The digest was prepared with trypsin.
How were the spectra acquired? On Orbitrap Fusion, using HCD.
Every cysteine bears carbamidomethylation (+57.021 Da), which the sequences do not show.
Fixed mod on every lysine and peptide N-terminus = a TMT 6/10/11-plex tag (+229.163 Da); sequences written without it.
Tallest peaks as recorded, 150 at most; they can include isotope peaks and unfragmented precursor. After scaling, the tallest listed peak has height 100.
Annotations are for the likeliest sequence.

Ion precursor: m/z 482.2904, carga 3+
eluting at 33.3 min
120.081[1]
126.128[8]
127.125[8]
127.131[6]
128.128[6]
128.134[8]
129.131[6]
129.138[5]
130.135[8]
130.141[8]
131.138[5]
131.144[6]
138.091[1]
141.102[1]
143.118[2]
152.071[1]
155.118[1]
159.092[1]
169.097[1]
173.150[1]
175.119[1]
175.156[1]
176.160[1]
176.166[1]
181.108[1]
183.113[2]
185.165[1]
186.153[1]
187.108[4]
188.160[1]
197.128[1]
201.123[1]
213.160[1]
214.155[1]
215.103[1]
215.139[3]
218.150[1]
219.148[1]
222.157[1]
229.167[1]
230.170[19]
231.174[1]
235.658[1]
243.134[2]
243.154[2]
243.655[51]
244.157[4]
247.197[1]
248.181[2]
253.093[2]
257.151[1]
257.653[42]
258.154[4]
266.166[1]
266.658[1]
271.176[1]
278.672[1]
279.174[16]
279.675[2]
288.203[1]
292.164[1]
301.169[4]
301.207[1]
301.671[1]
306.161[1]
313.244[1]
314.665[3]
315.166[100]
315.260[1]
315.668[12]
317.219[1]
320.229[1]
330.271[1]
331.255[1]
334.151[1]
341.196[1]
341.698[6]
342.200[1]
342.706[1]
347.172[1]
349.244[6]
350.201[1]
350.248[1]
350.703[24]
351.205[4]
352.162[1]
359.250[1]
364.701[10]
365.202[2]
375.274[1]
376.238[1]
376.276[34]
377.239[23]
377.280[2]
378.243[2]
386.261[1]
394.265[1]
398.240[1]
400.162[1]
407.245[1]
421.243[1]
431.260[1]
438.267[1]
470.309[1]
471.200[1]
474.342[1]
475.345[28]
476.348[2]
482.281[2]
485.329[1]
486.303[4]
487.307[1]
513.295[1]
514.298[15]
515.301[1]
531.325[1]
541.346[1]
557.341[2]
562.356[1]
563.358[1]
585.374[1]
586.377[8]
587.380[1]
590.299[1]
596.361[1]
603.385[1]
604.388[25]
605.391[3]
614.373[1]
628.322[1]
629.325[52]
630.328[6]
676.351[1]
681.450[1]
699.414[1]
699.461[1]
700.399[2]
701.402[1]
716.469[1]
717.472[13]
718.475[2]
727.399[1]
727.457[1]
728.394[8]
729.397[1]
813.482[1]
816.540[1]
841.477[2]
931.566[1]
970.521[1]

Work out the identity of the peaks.
immonium F = 120.08 | tag reporter = 126.13 | tag reporter = 127.13 | tag reporter = 127.13 | tag reporter = 128.13 | tag reporter = 128.13 | tag reporter = 129.13 | tag reporter = 129.14 | tag reporter = 130.14 | tag reporter = 130.14 | tag reporter = 131.14 | tag reporter = 131.14 | int. VL-CO = 185.17 | int. DV-CO = 187.11 | int. VL = 213.16 | int. DV = 215.10 | int. LE-CO = 215.14 | intact tag = 230.17 | intact tag 13C = 231.17 | int. LE = 243.13 | int. HD = 253.09 | b2^2 = 257.65 | b2^2 13C = 258.15 | b3-H2O^2 = 306.16 | b3^2 = 315.17 | b3^2 13C = 315.67 | int. VLE = 342.20 | a1 = 349.24 | a1 13C = 350.25 | int. HDV = 352.16 | y1-NH3 = 359.25 | b4^2 = 364.70 | b4^2 13C = 365.20 | y1 = 376.28 | b1 = 377.24 | y1 13C = 377.28 | b1 13C = 378.24 | b5^2 = 421.24 | y2 = 475.35 | y2 13C = 476.35 | a2 = 486.30 | a2 13C = 487.31 | b2 = 514.30 | b2 13C = 515.30 | y3-H2O = 586.38 | y3-H2O 13C = 587.38 | y3 = 604.39 | y3 13C = 605.39 | b3 = 629.33 | b3 13C = 630.33 | y4-H2O = 699.46 | a4 = 700.40 | a4 13C = 701.40 | y4 = 717.47 | y4 13C = 718.48 | b4 = 728.39 | b4 13C = 729.40 | a5 = 813.48 | y5 = 816.54 | b5 = 841.48 | y6 = 931.57 | b6 = 970.52

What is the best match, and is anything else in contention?
FHDVLEVK
ID confidence: confident

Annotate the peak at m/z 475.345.
Peak m/z 475.345 -> y2: the last 2 residues (VK), charge 1+.

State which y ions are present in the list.
y1, y2, y3, y4, y5 and y6.